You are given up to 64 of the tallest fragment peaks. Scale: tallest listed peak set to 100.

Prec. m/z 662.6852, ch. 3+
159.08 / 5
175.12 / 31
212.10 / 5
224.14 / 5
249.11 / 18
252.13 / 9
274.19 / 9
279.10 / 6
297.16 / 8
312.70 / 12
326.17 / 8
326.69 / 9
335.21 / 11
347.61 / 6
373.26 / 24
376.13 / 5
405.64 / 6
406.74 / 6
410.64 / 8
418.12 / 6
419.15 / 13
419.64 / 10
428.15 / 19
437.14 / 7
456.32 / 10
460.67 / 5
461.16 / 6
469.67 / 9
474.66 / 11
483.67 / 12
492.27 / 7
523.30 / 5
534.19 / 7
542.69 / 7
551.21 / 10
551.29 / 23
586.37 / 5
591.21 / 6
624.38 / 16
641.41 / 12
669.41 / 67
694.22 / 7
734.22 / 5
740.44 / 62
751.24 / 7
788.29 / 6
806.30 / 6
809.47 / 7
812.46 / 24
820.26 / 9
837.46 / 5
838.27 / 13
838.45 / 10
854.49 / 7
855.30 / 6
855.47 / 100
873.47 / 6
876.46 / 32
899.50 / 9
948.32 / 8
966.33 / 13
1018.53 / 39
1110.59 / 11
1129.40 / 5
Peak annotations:
175.12	y1
586.37	y5
812.46	y7
406.74	y7(2+)
899.50	y8
1110.59	y10
551.29	b5
876.46	b8
523.30	a5
Proposed peptide: REPPAPLDPNSPEQVALR
Chance of being right: 0.90
PTMs: none
Chemical formula: C86H140N26O28
Calculated mass: 1985.0330 Da
Error: +0.4 ppm
Intensity explained: 17%
Backbone bonds with an ion: 6 of 17
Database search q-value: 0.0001
From protein: Uncharacterized protein (CHLRE_11g467759v5, A0A2K3D7X5)
Protein's organism: Chlamydomonas reinhardtii
Measured neutral mass: 1985.034 Da

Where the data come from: The biological source of the sample is Chlamydomonas reinhardtii. The digesting enzyme was trypsin. Which instrument? Orbitrap Exploris 480.